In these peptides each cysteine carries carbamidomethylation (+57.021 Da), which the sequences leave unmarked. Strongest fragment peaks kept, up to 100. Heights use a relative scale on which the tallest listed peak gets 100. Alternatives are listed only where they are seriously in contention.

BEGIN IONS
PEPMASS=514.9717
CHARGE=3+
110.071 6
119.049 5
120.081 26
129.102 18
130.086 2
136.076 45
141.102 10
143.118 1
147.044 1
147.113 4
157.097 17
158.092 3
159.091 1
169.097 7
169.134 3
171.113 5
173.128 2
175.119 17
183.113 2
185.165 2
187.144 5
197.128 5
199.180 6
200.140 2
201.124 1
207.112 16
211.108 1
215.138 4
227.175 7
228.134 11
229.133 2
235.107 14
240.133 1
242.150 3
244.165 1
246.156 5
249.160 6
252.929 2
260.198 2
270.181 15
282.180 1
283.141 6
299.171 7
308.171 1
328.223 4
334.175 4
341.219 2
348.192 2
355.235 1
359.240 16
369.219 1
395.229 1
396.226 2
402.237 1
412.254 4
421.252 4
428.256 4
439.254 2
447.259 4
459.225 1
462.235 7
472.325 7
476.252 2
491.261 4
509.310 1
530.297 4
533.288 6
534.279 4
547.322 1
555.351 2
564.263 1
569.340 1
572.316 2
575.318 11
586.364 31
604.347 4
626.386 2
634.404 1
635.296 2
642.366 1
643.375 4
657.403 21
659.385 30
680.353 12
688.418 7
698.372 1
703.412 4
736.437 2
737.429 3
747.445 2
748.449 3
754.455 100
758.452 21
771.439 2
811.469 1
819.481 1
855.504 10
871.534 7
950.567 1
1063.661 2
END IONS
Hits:
- YAVQLLTPANLLAR | almost certain
Monoisotopic mass: 1541.8930 Da
Mass error: +0.2 ppm
Backbone bonds with an ion: 12 of 13
From protein: RuvB-like helicase (NEMVEDRAFT_v1g186514, A7S760)
Location: 404-417
Species: Nematostella vectensis
What each peak is:
y(1)	175.119
y(2)	246.156
y(3)	359.240
y(4)	472.325
y(5)	586.364
y(6)	657.403
y(7)	754.455
y(8)	855.504
y(8)++	428.256
b(2)	235.107
b(3)	334.175
b(4)	462.235
b(5)	575.318
y(1)-NH3	158.092
y(2)-NH3	229.133
y(5)-NH3	569.340
y(7)-NH3	737.429
y(7)-NH3++	369.219
y(10)-H2O	1063.661
b(7)-H2O	771.439
a(2)	207.112
a(5)	547.322
int(PA-CO)	141.102
int(AV-CO)	143.118
int(PA)	169.097
int(AV)	171.113
int(LT-CO)	187.144
int(LT-H2O)	197.128
int(LL-CO)	199.180
int(VQ-CO)	200.140
int(LT)	215.138
int(LL)	227.175
int(VQ)	228.134
int(QL)	242.150
int(PAN)	283.141
int(AVQ)	299.171
int(LLT)	328.223
int(VQL)	341.219
int(QLL)	355.235
int(PANL)	396.226
int(AVQL)	412.254
int(PANLL)	509.310
imm. Y	136.076

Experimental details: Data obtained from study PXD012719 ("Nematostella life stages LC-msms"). Species: Nematostella vectensis. Protease: trypsin. Which instrument? Q Exactive. Multiply charged fragments may be listed at their singly charged m/z, since the data were charge-deconvoluted.